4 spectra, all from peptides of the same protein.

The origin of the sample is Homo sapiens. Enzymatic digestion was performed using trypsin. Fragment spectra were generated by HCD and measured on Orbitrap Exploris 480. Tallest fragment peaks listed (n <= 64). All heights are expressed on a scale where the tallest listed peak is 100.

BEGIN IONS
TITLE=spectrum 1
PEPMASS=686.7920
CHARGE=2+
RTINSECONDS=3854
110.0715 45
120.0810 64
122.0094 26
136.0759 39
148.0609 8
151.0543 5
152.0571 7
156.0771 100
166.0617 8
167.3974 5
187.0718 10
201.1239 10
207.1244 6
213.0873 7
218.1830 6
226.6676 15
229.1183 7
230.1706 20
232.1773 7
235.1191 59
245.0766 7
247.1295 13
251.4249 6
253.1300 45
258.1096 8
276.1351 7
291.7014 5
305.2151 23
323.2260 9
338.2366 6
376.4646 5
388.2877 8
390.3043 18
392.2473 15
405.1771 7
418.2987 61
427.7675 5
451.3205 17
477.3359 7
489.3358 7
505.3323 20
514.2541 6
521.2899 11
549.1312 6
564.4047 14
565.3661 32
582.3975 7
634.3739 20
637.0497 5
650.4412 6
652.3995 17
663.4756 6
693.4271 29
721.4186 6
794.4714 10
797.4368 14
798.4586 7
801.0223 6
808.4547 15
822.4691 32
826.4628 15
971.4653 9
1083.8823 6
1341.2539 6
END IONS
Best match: [TMTpro]-LFQEC[Methylthio]C[Methylthio]PH
P(correct): 0.99
Assigned peaks: [(110.0715, "imm(H)"), (120.0810, "imm(F)"), (156.0771, "y1"), (235.1191, "y2-H2O"), (253.1300, "y2"), (258.1096, "internal-QE"), (276.1351, "internal-FQ"), (305.2151, "cleaved tag"), (390.3043, "a1"), (405.1771, "internal-FQE"), (418.2987, "b1"), (565.3661, "b2"), (693.4271, "b3"), (794.4714, "a4"), (822.4691, "b4"), (971.4653, "b5")]

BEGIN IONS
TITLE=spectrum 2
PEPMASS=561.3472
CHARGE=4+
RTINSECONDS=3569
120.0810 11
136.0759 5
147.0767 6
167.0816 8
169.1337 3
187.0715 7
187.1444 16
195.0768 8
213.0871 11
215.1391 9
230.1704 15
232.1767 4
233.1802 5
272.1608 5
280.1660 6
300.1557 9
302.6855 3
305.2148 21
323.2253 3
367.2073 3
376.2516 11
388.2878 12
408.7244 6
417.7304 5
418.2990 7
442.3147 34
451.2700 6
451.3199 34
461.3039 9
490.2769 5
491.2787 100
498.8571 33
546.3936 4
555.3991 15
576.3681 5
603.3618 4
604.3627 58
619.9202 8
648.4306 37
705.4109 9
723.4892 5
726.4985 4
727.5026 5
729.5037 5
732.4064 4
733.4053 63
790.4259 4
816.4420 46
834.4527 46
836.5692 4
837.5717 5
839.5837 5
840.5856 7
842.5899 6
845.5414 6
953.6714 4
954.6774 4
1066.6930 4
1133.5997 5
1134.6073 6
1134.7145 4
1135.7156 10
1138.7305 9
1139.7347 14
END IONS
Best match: [TMTpro]-ADIETIGEILK[TMTpro]K[TMTpro]
P(correct): 0.99
Assigned peaks: [(187.0715, "internal-GE"), (187.1444, "internal-TI-CO"), (215.1391, "internal-TI"), (272.1608, "internal-TIG"), (300.1557, "internal-IGE"), (305.2148, "cleaved tag"), (376.2516, "b1"), (442.3147, "y2++"), (451.3199, "y1"), (491.2787, "b2"), (498.8571, "y3++"), (546.3936, "internal-LK[TMTpro]"), (555.3991, "y4++"), (576.3681, "a3"), (604.3627, "b3"), (619.9202, "y5++"), (648.4306, "y6++"), (705.4109, "a4"), (733.4053, "b4"), (816.4420, "b5-H2O"), (834.4527, "b5"), (1133.5997, "b8"), (1134.6073, "b8 M+1")]

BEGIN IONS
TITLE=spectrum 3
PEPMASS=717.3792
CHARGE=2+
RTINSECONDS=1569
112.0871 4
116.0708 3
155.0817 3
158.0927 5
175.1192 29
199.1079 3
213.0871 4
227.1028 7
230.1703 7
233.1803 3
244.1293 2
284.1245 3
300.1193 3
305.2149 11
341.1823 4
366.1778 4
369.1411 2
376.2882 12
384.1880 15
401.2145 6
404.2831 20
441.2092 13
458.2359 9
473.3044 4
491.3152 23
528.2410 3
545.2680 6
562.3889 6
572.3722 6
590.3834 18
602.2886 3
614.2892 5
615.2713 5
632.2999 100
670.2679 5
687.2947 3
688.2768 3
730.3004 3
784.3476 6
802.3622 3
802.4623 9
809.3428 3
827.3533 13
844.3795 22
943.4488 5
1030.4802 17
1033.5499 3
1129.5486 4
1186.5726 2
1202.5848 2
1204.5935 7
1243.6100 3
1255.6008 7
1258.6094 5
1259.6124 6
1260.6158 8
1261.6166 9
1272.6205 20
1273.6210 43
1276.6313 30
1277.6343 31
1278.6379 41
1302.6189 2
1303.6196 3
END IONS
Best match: [TMTpro]-VSVPDSSGPER
P(correct): 0.99
Assigned peaks: [(112.0871, "imm(R-NH3)"), (155.0817, "internal-GP"), (158.0927, "y1-NH3"), (175.1192, "y1"), (199.1079, "internal-PE-CO"), (213.0871, "internal-PD"), (227.1028, "internal-PE"), (284.1245, "internal-GPE"), (300.1193, "internal-PDS"), (305.2149, "cleaved tag"), (376.2882, "a1"), (384.1880, "y3-NH3"), (401.2145, "y3"), (404.2831, "b1"), (441.2092, "y4-NH3"), (458.2359, "y4"), (473.3044, "b2-H2O"), (491.3152, "b2"), (528.2410, "y5-NH3"), (545.2680, "y5"), (562.3889, "a3"), (572.3722, "b3-H2O"), (590.3834, "b3"), (614.2892, "y6-H2O"), (615.2713, "y6-NH3"), (632.2999, "y6"), (730.3004, "y7-NH3"), (802.4623, "b5"), (827.3533, "y8-NH3"), (844.3795, "y8"), (943.4488, "y9"), (1030.4802, "y10"), (1033.5499, "b8")]

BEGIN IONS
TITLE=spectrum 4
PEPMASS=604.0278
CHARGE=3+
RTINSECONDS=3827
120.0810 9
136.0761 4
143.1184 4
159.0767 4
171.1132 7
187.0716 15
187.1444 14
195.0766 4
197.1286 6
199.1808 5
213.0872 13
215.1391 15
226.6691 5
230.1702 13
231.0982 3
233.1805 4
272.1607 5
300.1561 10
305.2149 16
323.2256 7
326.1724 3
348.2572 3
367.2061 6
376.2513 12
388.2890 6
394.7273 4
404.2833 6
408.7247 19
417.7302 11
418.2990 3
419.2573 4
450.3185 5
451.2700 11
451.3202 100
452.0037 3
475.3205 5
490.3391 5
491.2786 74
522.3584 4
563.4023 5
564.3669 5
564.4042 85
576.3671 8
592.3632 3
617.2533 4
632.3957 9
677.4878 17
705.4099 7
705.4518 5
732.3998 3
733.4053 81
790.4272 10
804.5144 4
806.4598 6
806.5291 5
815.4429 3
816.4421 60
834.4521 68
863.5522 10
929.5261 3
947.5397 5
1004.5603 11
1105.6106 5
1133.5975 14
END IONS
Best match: [TMTpro]-ADIETIGEILK[TMTpro]
P(correct): 0.99
Assigned peaks: [(143.1184, "internal-IG-CO"), (159.0767, "internal-GE-CO"), (171.1132, "internal-IG"), (187.0716, "internal-GE"), (187.1444, "internal-TI-CO"), (197.1286, "internal-TI-H2O"), (213.0872, "internal-ET-H2O"), (215.1391, "internal-TI"), (231.0982, "internal-ET"), (272.1607, "internal-TIG"), (300.1561, "internal-IGE"), (305.2149, "cleaved tag"), (348.2572, "a1"), (376.2513, "b1"), (451.3202, "y1"), (491.2786, "b2"), (564.4042, "y2"), (576.3671, "a3"), (677.4878, "y3"), (705.4099, "a4"), (733.4053, "b4"), (806.4598, "a5"), (806.5291, "y4"), (816.4421, "b5-H2O"), (834.4521, "b5"), (863.5522, "y5"), (929.5261, "b6-H2O"), (947.5397, "b6"), (1004.5603, "b7"), (1105.6106, "a8"), (1133.5975, "b8")]

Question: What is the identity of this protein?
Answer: Heterogeneous nuclear ribonucleoprotein K (HNRNPK, P61978).

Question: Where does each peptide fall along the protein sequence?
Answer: VSVPDSSGPER (76-86), ADIETIGEILK (92-102), ADIETIGEILKK (92-103), LFQECCPH (180-187).

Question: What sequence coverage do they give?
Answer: Residues covered: 31; residues in the protein: 463; coverage: 7%.